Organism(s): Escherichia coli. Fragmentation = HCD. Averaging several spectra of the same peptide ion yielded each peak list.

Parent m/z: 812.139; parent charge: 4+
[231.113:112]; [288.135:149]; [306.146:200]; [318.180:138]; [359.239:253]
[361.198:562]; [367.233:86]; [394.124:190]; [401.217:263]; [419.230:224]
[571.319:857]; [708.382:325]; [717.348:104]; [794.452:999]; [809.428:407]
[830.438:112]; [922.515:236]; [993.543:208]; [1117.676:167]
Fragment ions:
ion	m/z
y3	359.239
y5	571.319
y6	708.382
y7	809.428
y8	922.515
y9	993.543
b3	318.180
b4	419.230
b4-H2O	401.217
internal-GFT-H2O	288.135
internal-GFT	306.146
Rank 1: LGFTLTDVPDSHLC[+57.0215]C[+57.0215]GSAGTYALTHPDLAR (90%)
Mods: carbamidomethylation on C14 and carbamidomethylation on C15; Molecular formula: C140H217N39O46S2; Bonds covered: 8 of 29